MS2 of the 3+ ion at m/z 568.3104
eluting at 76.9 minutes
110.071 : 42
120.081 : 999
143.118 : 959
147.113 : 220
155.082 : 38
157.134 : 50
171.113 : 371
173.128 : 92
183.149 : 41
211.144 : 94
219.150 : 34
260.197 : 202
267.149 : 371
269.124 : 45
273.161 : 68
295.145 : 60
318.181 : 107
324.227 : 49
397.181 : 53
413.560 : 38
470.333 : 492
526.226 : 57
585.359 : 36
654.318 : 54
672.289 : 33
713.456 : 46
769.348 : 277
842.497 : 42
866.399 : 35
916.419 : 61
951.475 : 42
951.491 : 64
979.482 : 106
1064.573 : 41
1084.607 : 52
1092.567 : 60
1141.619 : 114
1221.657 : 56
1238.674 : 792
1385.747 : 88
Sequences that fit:
* AVFFPGNQEKDPLLK [99%]
Mods: none
Chemical formula: C80H123N19O22
Calculated monoisotopic mass: 1701.9090 Da
Precursor error: +0.2 ppm
Matched intensity: 84%
Bonds covered: 11 of 14
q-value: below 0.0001
Protein's organism: Homo sapiens
Measured neutral mass: 1701.909 Da
Residues the ladder does not order: A1-V2, N7-Q8, P12-L13
Fragment matches:
m/z 120.08: imm F
m/z 143.12: a2
m/z 1238.67: y11
m/z 470.33: y4
m/z 171.11: b2
m/z 267.15: int FF-28
m/z 147.11: y1
m/z 260.20: y2
m/z 1141.62: y10
m/z 318.18: b3
m/z 211.14: int PL
m/z 1385.75: y12
m/z 295.15: int FF
m/z 526.23: int PGNQE
m/z 1221.66: y11-17
m/z 654.32: int PGNQEK
m/z 397.18: int PGNQ
m/z 1084.61: y9
m/z 324.23: int PLL
m/z 713.46: y6
m/z 269.12: int PGN
m/z 842.50: y7
m/z 183.15: int PL-28
m/z 155.08: int PG
m/z 585.36: y5

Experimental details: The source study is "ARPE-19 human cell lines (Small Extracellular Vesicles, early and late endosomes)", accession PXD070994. Organism: Homo sapiens. Digested with trypsin. Data were collected on Q Exactive HF.